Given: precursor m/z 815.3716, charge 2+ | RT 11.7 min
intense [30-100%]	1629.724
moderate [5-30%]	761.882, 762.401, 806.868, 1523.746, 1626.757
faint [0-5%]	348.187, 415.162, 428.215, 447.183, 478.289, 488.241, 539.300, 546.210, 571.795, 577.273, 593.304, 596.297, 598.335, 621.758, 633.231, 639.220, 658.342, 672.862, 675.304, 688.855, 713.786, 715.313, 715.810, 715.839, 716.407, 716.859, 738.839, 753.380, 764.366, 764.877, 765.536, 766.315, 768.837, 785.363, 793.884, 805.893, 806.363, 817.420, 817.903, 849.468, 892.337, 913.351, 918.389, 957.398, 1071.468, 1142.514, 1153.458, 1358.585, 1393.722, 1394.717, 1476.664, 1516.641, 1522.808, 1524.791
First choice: LSATDADEDNHLNSK
Match confidence: 0.90
Modifications: none | Molecular formula: C65H104N20O29 | Matched intensity: 13% | Bond coverage: 7 of 14 | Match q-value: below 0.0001 | Residues whose order the peaks leave open: T4-D5, D7-N10, H11-L12, N13-K15
Fragment matches: 348.187 (y3), 598.335 (y5), 1071.468 (y9), 1142.514 (y10), 1358.585 (y12), 715.313 (y13(2+)), 1516.641 (y14), 488.241 (b5), 806.363 (p-18(2+)), 806.868 (p-17(2+)), 715.810 (y13(2+) iso1)

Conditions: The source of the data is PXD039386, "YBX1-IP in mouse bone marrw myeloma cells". Species of origin: Mus musculus. Proteins were cut into peptides with trypsin. The mass spectrometer used was Q Exactive HF, with CID as the fragmentation method.